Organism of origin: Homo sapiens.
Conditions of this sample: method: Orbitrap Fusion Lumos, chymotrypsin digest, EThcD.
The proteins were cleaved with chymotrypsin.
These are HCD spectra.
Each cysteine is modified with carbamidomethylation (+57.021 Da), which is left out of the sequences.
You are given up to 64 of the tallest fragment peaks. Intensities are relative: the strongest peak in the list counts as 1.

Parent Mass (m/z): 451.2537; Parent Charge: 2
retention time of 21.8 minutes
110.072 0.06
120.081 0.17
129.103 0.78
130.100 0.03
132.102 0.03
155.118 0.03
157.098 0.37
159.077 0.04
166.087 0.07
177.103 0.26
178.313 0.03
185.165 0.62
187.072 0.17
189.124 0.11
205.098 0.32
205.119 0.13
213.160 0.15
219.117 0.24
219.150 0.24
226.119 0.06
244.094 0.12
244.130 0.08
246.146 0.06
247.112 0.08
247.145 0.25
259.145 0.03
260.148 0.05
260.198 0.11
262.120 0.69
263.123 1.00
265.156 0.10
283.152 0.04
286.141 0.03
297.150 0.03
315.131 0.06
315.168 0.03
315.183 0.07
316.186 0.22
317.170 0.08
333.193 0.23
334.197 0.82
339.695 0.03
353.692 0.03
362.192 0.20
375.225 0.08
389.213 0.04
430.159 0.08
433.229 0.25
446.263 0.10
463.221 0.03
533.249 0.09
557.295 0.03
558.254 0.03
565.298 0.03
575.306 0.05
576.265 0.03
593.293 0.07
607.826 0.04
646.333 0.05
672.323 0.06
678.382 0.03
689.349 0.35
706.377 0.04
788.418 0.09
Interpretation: LVNEADKL
Confidence in the match: 99%
Modifications: none
Chemical formula: C39H68N10O14
Monoisotopic mass: 900.4916 Da
Explained intensity: 17%
Backbone bonds with an ion: 7 of 7
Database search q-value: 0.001
Protein match: Aminopeptidase N (ANPEP, P15144)
Location: 821-828
Taxon: Homo sapiens
Peaks accounted for:
110.072 0.06 "?"
120.081 0.17 "?"
129.103 0.78 "?"
130.100 0.03 "?"
132.102 0.03 "y1"
155.118 0.03 "?"
157.098 0.37 "?"
159.077 0.04 "?"
166.087 0.07 "?"
177.103 0.26 "?"
178.313 0.03 "?"
185.165 0.62 "a2"
187.072 0.17 "?"
189.124 0.11 "?"
205.098 0.32 "?"
205.119 0.13 "?"
213.160 0.15 "b2"
219.117 0.24 "?"
219.150 0.24 "?"
226.119 0.06 "?"
244.094 0.12 "?"
244.130 0.08 "?"
246.146 0.06 "?"
247.112 0.08 "?"
247.145 0.25 "?"
259.145 0.03 "?"
260.148 0.05 "?"
260.198 0.11 "y2"
262.120 0.69 "?"
263.123 1.00 "?"
265.156 0.10 "?"
283.152 0.04 "?"
286.141 0.03 "?"
297.150 0.03 "?"
315.131 0.06 "?"
315.168 0.03 "?"
315.183 0.07 "?"
316.186 0.22 "?"
317.170 0.08 "?"
333.193 0.23 "?"
334.197 0.82 "?"
339.695 0.03 "?"
353.692 0.03 "?"
362.192 0.20 "?"
375.225 0.08 "y3"
389.213 0.04 "?"
430.159 0.08 "?"
433.229 0.25 "?"
446.263 0.10 "y4"
463.221 0.03 "?"
533.249 0.09 "?"
557.295 0.03 "y5-H2O"
558.254 0.03 "?"
565.298 0.03 "?"
575.306 0.05 "y5"
576.265 0.03 "?"
593.293 0.07 "?"
607.826 0.04 "?"
646.333 0.05 "?"
672.323 0.06 "y6-NH3"
678.382 0.03 "?"
689.349 0.35 "y6"
706.377 0.04 "?"
788.418 0.09 "y7"